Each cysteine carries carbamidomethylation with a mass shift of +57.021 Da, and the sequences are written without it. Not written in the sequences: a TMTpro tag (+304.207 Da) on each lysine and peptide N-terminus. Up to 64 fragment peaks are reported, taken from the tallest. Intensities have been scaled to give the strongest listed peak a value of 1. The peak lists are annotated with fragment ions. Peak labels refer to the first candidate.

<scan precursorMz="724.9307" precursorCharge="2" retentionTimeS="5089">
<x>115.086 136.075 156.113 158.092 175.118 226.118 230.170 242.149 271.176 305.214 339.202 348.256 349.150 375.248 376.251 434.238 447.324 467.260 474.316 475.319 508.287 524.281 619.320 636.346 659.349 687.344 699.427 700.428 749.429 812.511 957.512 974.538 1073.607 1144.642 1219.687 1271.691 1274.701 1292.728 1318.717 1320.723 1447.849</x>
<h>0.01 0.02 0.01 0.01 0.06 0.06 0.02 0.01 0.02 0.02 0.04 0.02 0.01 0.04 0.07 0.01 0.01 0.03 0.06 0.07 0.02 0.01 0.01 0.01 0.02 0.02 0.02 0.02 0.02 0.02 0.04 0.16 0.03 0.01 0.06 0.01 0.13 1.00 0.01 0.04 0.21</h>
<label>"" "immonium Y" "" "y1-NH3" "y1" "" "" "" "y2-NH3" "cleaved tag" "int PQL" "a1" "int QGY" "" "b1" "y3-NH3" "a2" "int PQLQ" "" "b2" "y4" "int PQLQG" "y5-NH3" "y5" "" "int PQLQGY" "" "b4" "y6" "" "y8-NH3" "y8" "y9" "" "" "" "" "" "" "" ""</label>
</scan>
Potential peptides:
- AVPQLQGYLR [0.99]
Modifications: only the fixed ones
Molecular formula: C60[13C]7H110N16[15N]2O17
Intensity explained: 30%
From protein: Large ribosomal subunit protein eL6 (Rpl6, P47911)
Species: Mus musculus
Observed mass: 1447.847 Da

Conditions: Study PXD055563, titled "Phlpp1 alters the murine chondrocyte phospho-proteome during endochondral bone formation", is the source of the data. Organism: Mus musculus. Sample details: material: chondrocytes; extract: total protein (unenriched); fraction: 11. Peptides were generated by digestion with trypsin. Instrument: Orbitrap Fusion Lumos.